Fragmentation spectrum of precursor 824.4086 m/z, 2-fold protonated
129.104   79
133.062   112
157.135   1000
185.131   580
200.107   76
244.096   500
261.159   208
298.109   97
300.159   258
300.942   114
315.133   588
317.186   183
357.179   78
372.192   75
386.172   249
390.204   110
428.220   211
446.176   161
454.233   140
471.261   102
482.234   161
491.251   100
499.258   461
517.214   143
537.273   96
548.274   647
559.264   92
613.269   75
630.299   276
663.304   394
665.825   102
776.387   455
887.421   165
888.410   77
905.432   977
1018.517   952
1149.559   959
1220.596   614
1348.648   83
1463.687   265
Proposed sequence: AIDQAMIELDGTENK - confident
Calculated monoisotopic mass: 1646.7822 Da | Error: +12.4 ppm | Bonds covered: 12 of 14 | Neutral mass: 1646.803 Da | Stretches of unproven order: A1-I2, N14-K15
Peak assignments: 129.104 -> y1-H2O, 157.135 -> a2, 185.131 -> b2, 200.107 -> internal-QA, 244.096 -> internal-DQ, 261.159 -> y2, 300.159 -> b3, 315.133 -> internal-DQA, 357.179 -> internal-IDQ, 372.192 -> y3-H2O, 390.204 -> y3, 428.220 -> b4, 446.176 -> internal-DQAM, 471.261 -> a5, 482.234 -> b5-NH3, 491.251 -> y4, 499.258 -> b5, 548.274 -> y5, 613.269 -> b6-NH3, 630.299 -> b6, 663.304 -> y6, 665.825 -> y12-H2O++, 776.387 -> y7, 887.421 -> y8-H2O, 888.410 -> y8-NH3, 905.432 -> y8, 1018.517 -> y9, 1149.559 -> y10, 1220.596 -> y11, 1348.648 -> y12, 1463.687 -> y13

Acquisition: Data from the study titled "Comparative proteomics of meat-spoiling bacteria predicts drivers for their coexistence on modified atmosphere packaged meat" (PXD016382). Proteolytic enzyme: trypsin. Setup: Q Exactive HF-X, HCD.